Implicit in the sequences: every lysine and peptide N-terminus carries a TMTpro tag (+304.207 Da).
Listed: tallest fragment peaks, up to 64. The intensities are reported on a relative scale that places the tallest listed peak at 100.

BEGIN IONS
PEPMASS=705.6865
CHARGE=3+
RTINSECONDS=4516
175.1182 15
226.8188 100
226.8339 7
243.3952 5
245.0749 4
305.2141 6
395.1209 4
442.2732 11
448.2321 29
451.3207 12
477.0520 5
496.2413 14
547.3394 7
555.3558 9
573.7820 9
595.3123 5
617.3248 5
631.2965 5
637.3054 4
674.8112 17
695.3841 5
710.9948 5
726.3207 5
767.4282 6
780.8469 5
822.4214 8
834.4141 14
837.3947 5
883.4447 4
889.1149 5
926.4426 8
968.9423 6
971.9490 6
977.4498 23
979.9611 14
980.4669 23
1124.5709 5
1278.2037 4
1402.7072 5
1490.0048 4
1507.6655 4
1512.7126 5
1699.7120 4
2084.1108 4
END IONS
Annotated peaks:
mz,ion
175.1182,y1
448.2321,y4
726.3207,y6
926.4426,y8
1124.5709,y10
631.2965,y11²⁺
674.8112,y12²⁺
780.8469,y14²⁺
837.3947,y15²⁺
442.2732,b1
555.3558,b2
767.4282,b4
496.2413,b6²⁺
595.3123,b8²⁺
834.4141,b12²⁺
305.2141,whole tag
Candidate sequences:
- HLPDSDVVSIYDAAMR with a sodium ion in place of a proton (+21.982 Da); the site is not settled (fairly high)
Precursor neutral mass: 2114.038 Da

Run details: The protein sample was treated with trypsin for digestion. Acquisition instrument: Orbitrap Fusion Lumos.